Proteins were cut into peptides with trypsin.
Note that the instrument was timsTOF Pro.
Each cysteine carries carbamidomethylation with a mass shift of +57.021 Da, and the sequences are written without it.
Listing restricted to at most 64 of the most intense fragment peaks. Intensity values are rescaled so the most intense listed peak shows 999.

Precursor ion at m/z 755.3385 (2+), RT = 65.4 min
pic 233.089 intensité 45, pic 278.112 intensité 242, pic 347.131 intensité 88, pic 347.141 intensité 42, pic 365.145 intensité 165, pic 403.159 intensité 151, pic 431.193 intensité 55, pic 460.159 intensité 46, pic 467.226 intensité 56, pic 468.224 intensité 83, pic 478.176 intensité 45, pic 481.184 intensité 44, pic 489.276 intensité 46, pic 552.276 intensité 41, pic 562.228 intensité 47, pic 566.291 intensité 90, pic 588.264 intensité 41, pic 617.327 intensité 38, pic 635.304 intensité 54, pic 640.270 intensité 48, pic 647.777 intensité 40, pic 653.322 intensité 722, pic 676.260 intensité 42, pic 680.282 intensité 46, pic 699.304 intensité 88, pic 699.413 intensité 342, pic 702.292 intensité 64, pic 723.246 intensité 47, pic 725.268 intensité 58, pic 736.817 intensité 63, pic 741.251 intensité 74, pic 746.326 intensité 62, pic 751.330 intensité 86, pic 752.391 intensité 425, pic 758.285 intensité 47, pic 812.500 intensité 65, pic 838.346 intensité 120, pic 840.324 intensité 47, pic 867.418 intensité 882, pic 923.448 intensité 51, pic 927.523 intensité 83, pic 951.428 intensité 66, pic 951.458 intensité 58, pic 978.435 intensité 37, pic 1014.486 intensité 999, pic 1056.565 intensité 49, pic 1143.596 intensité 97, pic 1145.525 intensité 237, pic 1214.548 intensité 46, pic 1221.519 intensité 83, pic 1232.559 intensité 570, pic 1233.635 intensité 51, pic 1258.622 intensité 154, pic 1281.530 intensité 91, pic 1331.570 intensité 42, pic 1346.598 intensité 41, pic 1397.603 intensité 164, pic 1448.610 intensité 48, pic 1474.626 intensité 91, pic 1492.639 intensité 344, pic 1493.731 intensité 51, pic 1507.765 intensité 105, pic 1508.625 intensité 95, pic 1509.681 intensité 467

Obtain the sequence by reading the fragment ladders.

For the precursor at m/z 755.3385 in charge state 2+, the neutral mass is 1508.662 Da.

In the y series, reading runs from the C-terminus and begins at water plus a proton (19.018):
y 467.226: +448.208 = an unread stretch
y 566.291: +99.065 = V
y 653.322: +87.031 = S
y 752.391: +99.069 = V
y 867.418: +115.027 = D
y 1014.486: +147.068 = F
y 1145.525: +131.039 = M
y 1232.559: +87.034 = S
y 1346.598: +114.039 = N
Last y ion to MH+: 163.07 = Y

b ions, from the N-terminus, starting at a proton (1.007):
b2 278.112: +277.105 = a gap (could be N + Y, in either order)
b3 365.145: +87.033 = S
b 758.285: +393.140 = an unread stretch

From these steps alone: YNSMFDVSV(448.208 Da).

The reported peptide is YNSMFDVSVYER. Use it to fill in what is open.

YER weighs 448.207, for the gap of 448.208.
Its calculated mass is 1508.661 Da, and the precursor gives 1508.662.

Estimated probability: 99%
Annotation: 467.23 = y3; 566.29 = y4; 653.32 = y5; 752.39 = y6; 867.42 = y7; 1014.49 = y8; 1145.53 = y9; 1232.56 = y10; 1346.60 = y11; 278.11 = b2; 365.15 = b3; 758.29 = b6; 1214.55 = y10-H2O; 347.13 = b3-H2O; 478.18 = b4-H2O; 741.25 = b6-NH3; 840.32 = b7-NH3; 746.33 = parent-H2O^2